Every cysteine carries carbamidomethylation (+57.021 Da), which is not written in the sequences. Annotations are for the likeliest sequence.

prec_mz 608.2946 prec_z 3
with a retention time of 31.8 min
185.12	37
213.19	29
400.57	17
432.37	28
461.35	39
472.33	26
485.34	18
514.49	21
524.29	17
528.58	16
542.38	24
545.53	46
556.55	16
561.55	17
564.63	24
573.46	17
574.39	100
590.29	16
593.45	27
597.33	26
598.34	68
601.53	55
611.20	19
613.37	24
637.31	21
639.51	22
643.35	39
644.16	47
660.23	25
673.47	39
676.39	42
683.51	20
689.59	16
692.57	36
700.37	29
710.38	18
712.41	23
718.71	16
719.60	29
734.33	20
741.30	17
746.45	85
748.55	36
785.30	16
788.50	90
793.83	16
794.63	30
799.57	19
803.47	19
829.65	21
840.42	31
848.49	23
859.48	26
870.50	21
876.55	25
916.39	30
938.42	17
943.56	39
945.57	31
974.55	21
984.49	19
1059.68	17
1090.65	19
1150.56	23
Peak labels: [(461.35, "y(4)"), (574.39, "y(5)"), (673.47, "y(6)"), (788.50, "y(7)"), (974.55, "y(9)"), (545.53, "y(10)++"), (213.19, "b(2)"), (734.33, "b(6)"), (1150.56, "b(10)"), (185.12, "a(2)")]
Match: VIYENDDGEDVINLSK, 99%
Mods: none | Molecular formula: C78H123N19O31 | Monoisotopic mass: 1821.8632 Da | Error: -0.7 ppm | Cleavages seen: 7 of 15 | Measured neutral mass: 1821.862 Da

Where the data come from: Sample details: run type: fraction series; organism: Candidatus Nanohaloarchaeum antarcticus with Halorubrum lacusprofundi (enrichment co-culture); material: cells (whole cell protein extract); extract: SDS-PAGE gel slice, in-gel trypsin digest; fraction: gel slice 95-175 kDa. The peptides result from digestion with trypsin. The instrument in this experiment was Orbitrap Fusion Lumos. Fragment masses are of low resolution, good to about 0.5 m/z.